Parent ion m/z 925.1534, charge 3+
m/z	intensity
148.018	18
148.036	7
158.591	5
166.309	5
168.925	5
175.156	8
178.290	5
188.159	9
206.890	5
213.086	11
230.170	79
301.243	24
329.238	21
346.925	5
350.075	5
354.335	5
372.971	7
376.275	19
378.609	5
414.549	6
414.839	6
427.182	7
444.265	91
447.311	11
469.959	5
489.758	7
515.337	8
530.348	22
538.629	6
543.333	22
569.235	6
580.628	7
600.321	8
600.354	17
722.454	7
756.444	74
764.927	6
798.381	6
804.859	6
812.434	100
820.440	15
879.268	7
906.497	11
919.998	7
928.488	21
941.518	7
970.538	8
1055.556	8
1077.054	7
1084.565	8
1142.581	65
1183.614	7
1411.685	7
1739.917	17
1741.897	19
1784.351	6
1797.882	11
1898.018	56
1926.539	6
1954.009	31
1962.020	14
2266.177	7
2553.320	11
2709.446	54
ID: (tmt)-VDVGPDPSLVYRPDVDPEM(ox)AK(tmt)
How sure: 99%
Alternatives: nothing close
PTMs: a TMT 6/10/11-plex tag on the N-terminus, oxidation on M19 and a TMT 6/10/11-plex tag on K21; Precursor error: -0.9 ppm; Share of listed intensity explained: 60%; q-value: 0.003; Protein: Inositol oxygenase (Miox, Q9QXN5); Residues: 3-23; Organism: Mus musculus
Annotated peaks:
| m/z | ion |
|---|---|
| 230.170 | tag ion |
| 301.243 | a1 |
| 329.238 | b1 |
| 376.275 | y1 |
| 427.182 | int PDVD |
| 444.265 | b2 |
| 447.311 | y2 |
| 515.337 | a3 |
| 530.348 | y3-CH4SO |
| 543.333 | b3 |
| 600.354 | b4 |
| 756.444 | y5-CH4SO |
| 812.434 | b6 |
| 820.440 | y5 |
| 919.998 | b15++ |
| 970.538 | y7-CH4SO |
| 1739.917 | b14 |
| 1898.018 | y15-CH4SO |
| 1954.009 | b16 |
| 1962.020 | y15 |
| 2266.177 | y19-CH4SO |

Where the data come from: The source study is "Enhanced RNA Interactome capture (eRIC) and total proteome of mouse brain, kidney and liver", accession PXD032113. Species: Mus musculus. Sample conditions: strain: C57BL/6J; genotype: wild type. The peptides come from proteins digested with trypsin. Instrument of acquisition: Orbitrap Fusion Lumos.